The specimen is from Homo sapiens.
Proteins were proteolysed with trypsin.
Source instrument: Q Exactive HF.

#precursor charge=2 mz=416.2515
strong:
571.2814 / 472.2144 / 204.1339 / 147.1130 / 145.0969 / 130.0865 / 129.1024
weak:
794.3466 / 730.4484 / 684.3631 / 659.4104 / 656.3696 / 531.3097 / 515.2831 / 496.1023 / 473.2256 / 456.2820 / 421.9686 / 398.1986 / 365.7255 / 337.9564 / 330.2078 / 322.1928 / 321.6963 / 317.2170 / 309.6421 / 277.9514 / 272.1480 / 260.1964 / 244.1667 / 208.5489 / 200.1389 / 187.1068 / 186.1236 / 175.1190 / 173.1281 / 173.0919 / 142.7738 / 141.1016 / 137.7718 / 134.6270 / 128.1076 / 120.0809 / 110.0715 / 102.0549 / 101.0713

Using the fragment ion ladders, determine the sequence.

For precursor m/z 416.2515 and charge 2+: neutral mass 830.488 Da.

Reading from the C-terminal end, the y series starts at water plus a proton (19.018):
y1 147.1130: +128.0952 = K
y2 204.1339: +57.0209 = G
y3 317.2170: +113.0831 = L/I
y5 531.3097: +214.0927 = a gap consistent with D + V
y6 659.4104: +128.1007 = K
y7 730.4484: +71.0380 = A
From: last y ion; to: whole peptide (MH+); difference: 101.05 = T

Take a proton (1.007) as the start and read the b series from the N-terminus:
b2 173.0919: +172.0846 = a gap consistent with A + T
b(n) 515.2831: +342.1912 = a gap consistent with R + W
End of the b ladder to MH+ - H2O: 298.20 = an unresolved gap

So far the sequence reads TAK[gap 214.0927]LGK, with masses in place of the unread parts. L = Leu or Ile.

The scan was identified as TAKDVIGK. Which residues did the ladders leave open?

DV accounts for the 214.0927 gap (calc. 214.095).
The whole peptide comes to 830.486 Da, against 830.488 measured.

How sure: confident, 99%
Fragment annotation: [(147.1130, "y1"), (204.1339, "y2"), (317.2170, "y3"), (531.3097, "y5"), (659.4104, "y6"), (330.2078, "y6²⁺"), (730.4484, "y7"), (365.7255, "y7²⁺"), (173.0919, "b2"), (515.2831, "b5"), (129.1024, "y1-H2O"), (130.0865, "y1-NH3"), (186.1236, "y2-H2O"), (187.1068, "y2-NH3"), (321.6963, "y6-NH3²⁺"), (398.1986, "b4-H2O"), (145.0969, "a2"), (200.1389, "int(AK)"), (456.2820, "int(KDVI)")]